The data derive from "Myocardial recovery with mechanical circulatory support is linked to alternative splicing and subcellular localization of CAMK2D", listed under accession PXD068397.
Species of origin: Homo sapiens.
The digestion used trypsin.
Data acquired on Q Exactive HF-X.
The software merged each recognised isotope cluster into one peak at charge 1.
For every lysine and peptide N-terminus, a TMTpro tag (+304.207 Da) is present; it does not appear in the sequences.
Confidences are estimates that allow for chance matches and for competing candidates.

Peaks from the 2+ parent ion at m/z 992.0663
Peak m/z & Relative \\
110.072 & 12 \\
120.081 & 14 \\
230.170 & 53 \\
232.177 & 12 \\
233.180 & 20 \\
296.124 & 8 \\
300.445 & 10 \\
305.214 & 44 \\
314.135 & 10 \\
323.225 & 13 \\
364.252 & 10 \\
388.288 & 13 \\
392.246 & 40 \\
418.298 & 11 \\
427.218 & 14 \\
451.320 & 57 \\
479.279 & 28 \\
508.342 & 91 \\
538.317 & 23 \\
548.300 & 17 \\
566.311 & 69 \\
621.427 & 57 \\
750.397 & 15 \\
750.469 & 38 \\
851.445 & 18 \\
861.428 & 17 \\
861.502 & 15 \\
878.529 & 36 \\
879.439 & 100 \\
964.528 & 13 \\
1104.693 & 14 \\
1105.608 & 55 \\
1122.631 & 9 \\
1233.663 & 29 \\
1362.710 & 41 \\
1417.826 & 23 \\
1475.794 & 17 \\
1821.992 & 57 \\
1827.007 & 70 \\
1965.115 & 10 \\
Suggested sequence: SSSPSEILQELGK
Estimated probability: 0.99
Not ruled out: nothing close
Modifications: only the fixed ones
Formula: C74[13C]14H149N17[15N]4O29
Calculated monoisotopic mass: 1982.1181 Da
Bonds covered: 10 of 12
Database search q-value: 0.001
Source protein: Glutaminase kidney isoform, mitochondrial (GLS, O94925)
Fragment matches: 879.439 b6 | 508.342 y2 | 566.311 b3 | 621.427 y3 | 451.320 y1 | 1105.608 b8 | 305.214 intact tag | 1362.710 b10 | 392.246 b1 | 750.469 y4 | 878.529 y5 | 1233.663 b9 | 479.279 b2 | 538.317 a3 | 1417.826 y10 | 851.445 a6 | 861.428 b6-H2O | 548.300 b3-H2O | 1475.794 b11 | 861.502 y5-NH3 | 750.397 b5 | 1104.693 y7 | 427.218 internal-PSEI | 314.135 internal-PSE | 364.252 a1 | 296.124 internal-PSE-H2O